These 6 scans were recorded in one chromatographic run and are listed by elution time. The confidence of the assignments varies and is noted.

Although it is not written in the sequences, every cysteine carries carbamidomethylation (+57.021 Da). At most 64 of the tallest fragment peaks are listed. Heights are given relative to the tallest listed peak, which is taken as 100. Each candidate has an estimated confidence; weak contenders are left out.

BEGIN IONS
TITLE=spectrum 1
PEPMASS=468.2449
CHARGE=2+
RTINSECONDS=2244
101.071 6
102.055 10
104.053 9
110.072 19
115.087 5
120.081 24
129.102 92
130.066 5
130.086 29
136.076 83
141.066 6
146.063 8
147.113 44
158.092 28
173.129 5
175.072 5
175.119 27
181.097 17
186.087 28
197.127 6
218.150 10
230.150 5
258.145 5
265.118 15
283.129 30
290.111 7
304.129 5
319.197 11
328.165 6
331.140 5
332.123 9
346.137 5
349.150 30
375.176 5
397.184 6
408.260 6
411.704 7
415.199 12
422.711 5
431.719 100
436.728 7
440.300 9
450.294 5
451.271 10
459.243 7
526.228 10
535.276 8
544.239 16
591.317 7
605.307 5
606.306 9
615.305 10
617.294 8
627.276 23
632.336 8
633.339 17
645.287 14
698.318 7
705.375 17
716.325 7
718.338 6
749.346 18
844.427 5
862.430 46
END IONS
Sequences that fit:
1. EKMDLTAK (confidence 40%)
Annotation: 102.055: a1, 104.053: imm. M, 129.102: y1-H2O, 130.086: y1-NH3, 147.113: y1, 218.150: y2, 230.150: a2, 258.145: b2, 319.197: y3, 459.243: parent-H2O++, 617.294: b5, 718.338: b6

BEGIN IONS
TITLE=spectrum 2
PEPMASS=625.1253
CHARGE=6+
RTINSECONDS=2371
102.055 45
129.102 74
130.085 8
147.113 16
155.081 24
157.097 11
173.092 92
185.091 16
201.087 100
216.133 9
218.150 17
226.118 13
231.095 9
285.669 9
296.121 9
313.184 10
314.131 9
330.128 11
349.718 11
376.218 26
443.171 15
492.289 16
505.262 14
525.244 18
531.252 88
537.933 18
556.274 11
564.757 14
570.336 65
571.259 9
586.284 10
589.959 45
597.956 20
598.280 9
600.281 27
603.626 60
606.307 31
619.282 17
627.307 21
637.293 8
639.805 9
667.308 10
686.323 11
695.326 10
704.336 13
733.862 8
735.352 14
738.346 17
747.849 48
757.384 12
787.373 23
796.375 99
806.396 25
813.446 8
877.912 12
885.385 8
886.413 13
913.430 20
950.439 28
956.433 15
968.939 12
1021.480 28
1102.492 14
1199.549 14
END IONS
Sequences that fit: unidentified

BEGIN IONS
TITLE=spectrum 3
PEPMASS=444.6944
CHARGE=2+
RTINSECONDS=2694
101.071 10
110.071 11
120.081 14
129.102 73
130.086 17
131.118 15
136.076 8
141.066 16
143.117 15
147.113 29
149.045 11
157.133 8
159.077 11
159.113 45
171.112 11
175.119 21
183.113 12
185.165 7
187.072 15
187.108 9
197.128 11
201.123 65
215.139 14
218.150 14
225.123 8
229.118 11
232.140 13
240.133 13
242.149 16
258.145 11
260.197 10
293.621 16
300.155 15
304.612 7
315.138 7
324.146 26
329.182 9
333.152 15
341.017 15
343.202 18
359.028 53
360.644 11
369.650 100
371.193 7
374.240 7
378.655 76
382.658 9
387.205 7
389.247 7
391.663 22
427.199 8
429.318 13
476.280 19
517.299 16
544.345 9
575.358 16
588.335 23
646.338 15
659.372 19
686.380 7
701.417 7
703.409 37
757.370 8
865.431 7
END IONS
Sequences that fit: no reliable match
Seems to contain ions of: ADLAAVEAK, 2+, precursor 444.24. Ions: 147.113: y1, 187.072: b2, 218.150: y2, 300.155: b3, 371.193: b4, 517.299: y5, 588.335: y6, 701.417: y7

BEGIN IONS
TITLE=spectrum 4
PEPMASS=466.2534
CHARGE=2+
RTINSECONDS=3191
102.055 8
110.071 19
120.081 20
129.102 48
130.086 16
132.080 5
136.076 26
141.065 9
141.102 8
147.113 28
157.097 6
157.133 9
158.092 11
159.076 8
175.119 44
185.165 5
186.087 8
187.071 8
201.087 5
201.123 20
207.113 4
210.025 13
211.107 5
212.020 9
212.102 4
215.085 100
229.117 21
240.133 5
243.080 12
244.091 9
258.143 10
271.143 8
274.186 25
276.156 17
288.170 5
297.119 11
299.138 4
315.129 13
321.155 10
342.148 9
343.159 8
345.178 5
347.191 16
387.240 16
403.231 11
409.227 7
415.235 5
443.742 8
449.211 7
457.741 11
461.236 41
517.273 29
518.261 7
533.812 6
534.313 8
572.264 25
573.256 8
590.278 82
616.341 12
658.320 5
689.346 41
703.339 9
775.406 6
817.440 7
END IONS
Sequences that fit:
1. KWVDEVR (confidence 50%)
Annotation: 102.055: imm. E, 158.092: y1-NH3, 175.119: y1, 274.186: y2, 321.155: b5-NH3++, 403.231: y3, 457.741: parent-NH3++, 518.261: y4, 658.320: b5

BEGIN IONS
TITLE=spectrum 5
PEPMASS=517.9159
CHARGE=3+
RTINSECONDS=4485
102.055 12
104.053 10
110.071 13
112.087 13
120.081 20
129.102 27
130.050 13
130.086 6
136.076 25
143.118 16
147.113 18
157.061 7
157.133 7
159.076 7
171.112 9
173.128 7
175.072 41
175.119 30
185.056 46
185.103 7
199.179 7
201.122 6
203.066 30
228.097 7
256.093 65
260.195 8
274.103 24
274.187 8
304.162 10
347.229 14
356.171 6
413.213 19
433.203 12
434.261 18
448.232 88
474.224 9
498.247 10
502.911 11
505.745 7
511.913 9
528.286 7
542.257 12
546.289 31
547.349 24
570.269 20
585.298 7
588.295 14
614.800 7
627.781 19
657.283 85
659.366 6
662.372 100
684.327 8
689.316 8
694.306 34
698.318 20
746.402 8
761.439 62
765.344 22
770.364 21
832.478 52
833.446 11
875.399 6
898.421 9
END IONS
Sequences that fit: none found

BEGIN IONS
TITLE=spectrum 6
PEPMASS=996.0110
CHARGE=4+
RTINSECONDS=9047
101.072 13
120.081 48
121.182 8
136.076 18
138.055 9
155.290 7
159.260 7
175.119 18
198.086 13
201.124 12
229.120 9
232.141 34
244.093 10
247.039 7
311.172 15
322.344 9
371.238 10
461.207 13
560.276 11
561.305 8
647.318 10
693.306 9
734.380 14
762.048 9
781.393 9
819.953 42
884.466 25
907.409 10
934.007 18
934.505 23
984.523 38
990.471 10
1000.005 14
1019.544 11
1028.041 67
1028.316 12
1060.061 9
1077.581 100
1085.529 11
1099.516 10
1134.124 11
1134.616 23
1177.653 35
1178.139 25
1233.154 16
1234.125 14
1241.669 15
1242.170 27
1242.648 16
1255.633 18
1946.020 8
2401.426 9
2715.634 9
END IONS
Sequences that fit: not identified

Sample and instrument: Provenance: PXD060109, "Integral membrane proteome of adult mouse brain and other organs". Source organism: Mus musculus. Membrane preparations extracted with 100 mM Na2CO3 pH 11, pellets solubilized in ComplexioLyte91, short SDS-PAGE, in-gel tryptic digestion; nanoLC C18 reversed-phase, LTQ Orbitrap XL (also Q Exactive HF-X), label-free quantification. Sample conditions: genotype: wild type; material: forebrain; extract: integral membrane fraction (carbonate-extracted); time: adult. Proteolysis: trypsin.